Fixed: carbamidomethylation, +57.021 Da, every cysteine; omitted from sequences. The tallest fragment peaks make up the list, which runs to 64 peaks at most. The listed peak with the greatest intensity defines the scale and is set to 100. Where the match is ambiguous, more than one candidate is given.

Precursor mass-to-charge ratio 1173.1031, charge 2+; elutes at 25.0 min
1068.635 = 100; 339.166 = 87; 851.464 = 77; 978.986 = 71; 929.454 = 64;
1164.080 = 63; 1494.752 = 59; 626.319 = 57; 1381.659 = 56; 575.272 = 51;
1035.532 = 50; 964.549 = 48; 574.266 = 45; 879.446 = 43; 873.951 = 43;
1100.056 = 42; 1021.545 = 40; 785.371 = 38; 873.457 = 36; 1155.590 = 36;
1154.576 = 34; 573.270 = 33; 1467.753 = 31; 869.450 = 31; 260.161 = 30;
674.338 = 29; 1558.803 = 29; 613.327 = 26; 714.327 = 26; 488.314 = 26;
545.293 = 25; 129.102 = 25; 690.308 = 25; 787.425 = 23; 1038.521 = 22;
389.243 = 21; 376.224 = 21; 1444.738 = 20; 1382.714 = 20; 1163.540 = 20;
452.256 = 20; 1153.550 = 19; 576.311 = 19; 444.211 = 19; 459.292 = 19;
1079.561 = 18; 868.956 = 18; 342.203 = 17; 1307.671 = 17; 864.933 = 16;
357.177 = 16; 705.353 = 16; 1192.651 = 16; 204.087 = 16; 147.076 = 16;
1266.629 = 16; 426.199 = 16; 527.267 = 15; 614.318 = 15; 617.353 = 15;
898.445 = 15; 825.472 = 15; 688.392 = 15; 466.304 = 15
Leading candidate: STDKLEINHDLDLPHEVIEK
Match probability: 99%
Error: +0.3 ppm
Backbone bonds with an ion: 15 of 19
Protein: tRNA-aminoacylation cofactor ARC1 (ARC1, P46672)
Location: 113-132
Neutral mass: 2344.192 Da
Cleavage: one end was not made by the enzyme
Residues the ladder does not order: S1-D3, K4-L5, P14-H15
Fragment annotation: 389.24 (y3) | 488.31 (y4) | 617.35 (y5) | 851.46 (y7) | 964.55 (y8) | 1079.56 (y9) | 1192.65 (y10) | 1307.67 (y11) | 1444.74 (y12) | 1558.80 (y13) | 1021.55 (y17^2+) | 545.29 (b5) | 674.34 (b6) | 787.43 (b7) | 1038.52 (b9) | 1153.55 (b10) | 1266.63 (b11) | 1381.66 (b12) | 1494.75 (b13) | 864.93 (b15^2+) | 929.45 (b16^2+) | 978.99 (b17^2+) | 1035.53 (b18^2+) | 1100.06 (b19^2+) | 129.10 (y1-H2O) | 1164.08 (precursor-H2O^2+) | 339.17 (int EIN-H2O) | 342.20 (int LDL) | 357.18 (int EIN) | 705.35 (int PHEVIE)

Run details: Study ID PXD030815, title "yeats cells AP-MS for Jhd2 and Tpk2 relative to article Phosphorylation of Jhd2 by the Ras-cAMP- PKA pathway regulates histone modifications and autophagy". The sample originates from Saccharomyces cerevisiae. Recorded for this sample: material: affinity-purified protein complexes from cell lysate; medium: YPD rich medium; time: grown to OD600 1.0; extract: anti-FLAG or IgG bead affinity purification, on-bead trypsin digest. Digestion enzyme: trypsin. Precursors were fragmented using HCD; instrument: Q Exactive HF.